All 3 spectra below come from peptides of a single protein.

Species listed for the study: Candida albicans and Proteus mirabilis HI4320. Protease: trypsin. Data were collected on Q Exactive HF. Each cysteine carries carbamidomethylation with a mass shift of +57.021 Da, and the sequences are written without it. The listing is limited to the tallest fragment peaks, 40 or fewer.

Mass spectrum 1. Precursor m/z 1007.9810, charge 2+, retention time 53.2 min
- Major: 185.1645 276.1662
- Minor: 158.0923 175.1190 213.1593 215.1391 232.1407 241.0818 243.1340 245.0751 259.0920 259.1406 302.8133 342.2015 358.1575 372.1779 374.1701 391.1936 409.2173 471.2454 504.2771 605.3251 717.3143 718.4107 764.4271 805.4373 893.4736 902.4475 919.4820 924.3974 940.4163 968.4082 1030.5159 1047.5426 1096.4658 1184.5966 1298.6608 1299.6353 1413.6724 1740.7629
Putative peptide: VIEEMDNHQNSLTLDTR - confident
Fragment ions:
- y1-NH3, 158.09
- y1, 175.12
- a2, 185.16
- b2, 213.16
- int. LT, 215.14
- int. EE-H2O, 241.08
- int. IE, 243.13
- int. EE, 259.09
- y2-NH3, 259.14
- y2, 276.17
- b3, 342.20
- int. IEE, 372.18
- y3-NH3, 374.17
- y3, 391.19
- b4, 471.25
- y4, 504.28
- y5, 605.33
- b6, 717.31
- y6, 718.41
- y7, 805.44
- y8-NH3, 902.45
- y8, 919.48
- a8, 940.42
- b8, 968.41
- y9-NH3, 1030.52
- y9, 1047.54
- b9, 1096.47
- y10, 1184.60
- y12, 1413.67

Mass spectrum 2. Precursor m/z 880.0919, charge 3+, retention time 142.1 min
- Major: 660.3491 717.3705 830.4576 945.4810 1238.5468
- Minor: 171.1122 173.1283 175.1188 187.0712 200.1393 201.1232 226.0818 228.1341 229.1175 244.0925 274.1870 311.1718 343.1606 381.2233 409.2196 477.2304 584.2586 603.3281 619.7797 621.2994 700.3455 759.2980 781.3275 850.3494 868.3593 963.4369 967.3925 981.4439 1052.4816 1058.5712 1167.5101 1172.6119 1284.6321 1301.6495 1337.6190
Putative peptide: TVAHPDCSLADAVENIDIGGPTMVR - confident
Fragment ions:
- int. VA, 171.11
- a2, 173.13
- y1, 175.12
- int. AD, 187.07
- int. NI-CO, 200.14
- b2, 201.12
- int. EN-H2O, 226.08
- int. NI, 228.13
- int. VE, 229.12
- int. EN, 244.09
- y2, 274.19
- int. VEN, 343.16
- a4, 381.22
- b4, 409.22
- b11^2+, 584.26
- y5, 603.33
- b12^2+, 619.78
- b6, 621.30
- y6, 660.35
- y7-NH3, 700.35
- y7, 717.37
- b7, 781.33
- y8, 830.46
- b8-H2O, 850.35
- b8, 868.36
- y9, 945.48
- b9-H2O, 963.44
- b9, 981.44
- b10, 1052.48
- y10, 1058.57
- b11, 1167.51
- y11, 1172.61
- b12, 1238.55
- y12-NH3, 1284.63
- y12, 1301.65
- b13, 1337.62

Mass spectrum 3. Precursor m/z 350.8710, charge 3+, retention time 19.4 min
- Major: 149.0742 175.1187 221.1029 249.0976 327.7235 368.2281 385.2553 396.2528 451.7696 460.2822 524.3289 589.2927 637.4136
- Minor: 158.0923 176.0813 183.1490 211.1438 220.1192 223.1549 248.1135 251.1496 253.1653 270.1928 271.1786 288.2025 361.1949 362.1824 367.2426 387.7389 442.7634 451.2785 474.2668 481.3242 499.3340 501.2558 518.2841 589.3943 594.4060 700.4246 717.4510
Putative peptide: MQHLRPIR - confident
Fragment ions:
- y1-NH3, 158.09
- y1, 175.12
- int. PI-CO, 183.15
- int. PI, 211.14
- int. HL-CO, 223.15
- int. HL, 251.15
- y2-H2O, 270.19
- y4^2+, 271.18
- y2, 288.20
- y5^2+, 327.72
- y3-H2O, 367.24
- y3-NH3, 368.23
- y3, 385.26
- y6-NH3^2+, 387.74
- y6^2+, 396.25
- y7-NH3^2+, 451.77
- y7^2+, 460.28
- y4-NH3, 524.33
- y5-NH3, 637.41

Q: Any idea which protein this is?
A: Bifunctional purine biosynthesis protein PurH (purH, B4EYT2, Proteus mirabilis).

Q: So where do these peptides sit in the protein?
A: MQHLRPIR (1-8), TVAHPDCSLADAVENIDIGGPTMVR (111-135), VIEEMDNHQNSLTLDTR (156-172).

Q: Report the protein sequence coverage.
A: The coverage comes to 50 of 529 residues, or 9%.